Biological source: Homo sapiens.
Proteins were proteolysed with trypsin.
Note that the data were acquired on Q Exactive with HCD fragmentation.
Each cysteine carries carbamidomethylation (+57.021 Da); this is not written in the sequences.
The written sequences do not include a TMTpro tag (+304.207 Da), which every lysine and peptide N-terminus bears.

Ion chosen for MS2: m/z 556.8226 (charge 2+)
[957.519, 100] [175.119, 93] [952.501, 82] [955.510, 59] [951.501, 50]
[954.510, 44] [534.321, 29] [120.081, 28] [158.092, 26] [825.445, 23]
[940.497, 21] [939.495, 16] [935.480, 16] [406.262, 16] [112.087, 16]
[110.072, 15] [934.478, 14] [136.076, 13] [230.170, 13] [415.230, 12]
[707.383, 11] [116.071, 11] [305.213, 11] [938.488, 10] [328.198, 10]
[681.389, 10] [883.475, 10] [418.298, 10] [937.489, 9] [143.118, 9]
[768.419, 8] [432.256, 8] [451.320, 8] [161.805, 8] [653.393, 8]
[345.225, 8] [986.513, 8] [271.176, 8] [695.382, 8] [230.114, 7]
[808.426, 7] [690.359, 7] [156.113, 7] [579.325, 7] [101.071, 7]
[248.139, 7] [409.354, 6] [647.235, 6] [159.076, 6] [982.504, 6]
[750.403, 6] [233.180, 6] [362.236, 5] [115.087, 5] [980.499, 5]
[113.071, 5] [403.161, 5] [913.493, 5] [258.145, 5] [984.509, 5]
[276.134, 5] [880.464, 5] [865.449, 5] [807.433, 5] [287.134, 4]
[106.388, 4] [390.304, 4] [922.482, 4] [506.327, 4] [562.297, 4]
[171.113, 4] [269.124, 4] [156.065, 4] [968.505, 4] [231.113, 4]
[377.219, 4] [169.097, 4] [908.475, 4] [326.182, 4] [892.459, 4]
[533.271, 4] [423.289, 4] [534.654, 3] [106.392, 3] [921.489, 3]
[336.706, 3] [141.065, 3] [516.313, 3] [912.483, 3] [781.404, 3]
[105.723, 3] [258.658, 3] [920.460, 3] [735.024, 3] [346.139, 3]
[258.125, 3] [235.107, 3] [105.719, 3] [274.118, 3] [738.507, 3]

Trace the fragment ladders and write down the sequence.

The precursor is at m/z 556.8226, its charge is 2+, and its neutral mass is 1111.631 Da.

y fragments, read from the C-terminus, starting with one water and one proton (19.018):
y1 175.119: +156.101 = R
y3 345.225: +170.106 = possibly A + V, or G + L/I (order not shown)
y4 432.256: +87.031 = S
y5 579.325: +147.069 = F
y6 707.383: +128.058 = Q
Subtracting the last y ion from MH+: 405.25 = T with the terminal +304.21

b series (read from the N-terminus; start 1.007, a proton):
b1 406.262: +405.255 = T with the terminal +304.21
b2 534.321: +128.059 = Q
b3 681.389: +147.068 = F
b4 768.419: +87.030 = S
b5 825.445: +57.026 = G
Last b ion to whole peptide (MH+, less water): 269.18 = possibly L/I + R (order not shown)

Given the precursor mass, the b ion at 825.445 and the y ion at 175.119 break bonds that are 113.08 apart: L/I

Peptide: TQFSGLR | calculated mass: 1111.631 Da. The steps do not tell L from I, so the letters chosen there are not shown by the ladders.

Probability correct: 99%
Fragment annotation:
101.071  Imm-Q
112.087  Imm-R-NH3
120.081  Imm-F
158.092  y1-NH3
175.119  y1
258.145  int SGL
271.176  y2-NH3
305.213  tag ion
328.198  y3-NH3
345.225  y3
406.262  b1
415.230  y4-NH3
432.256  y4
506.327  a2
516.313  b2-H2O
534.321  b2
562.297  y5-NH3
579.325  y5
653.393  a3
681.389  b3
690.359  y6-NH3
707.383  y6
768.419  b4
807.433  b5-H2O
825.445  b5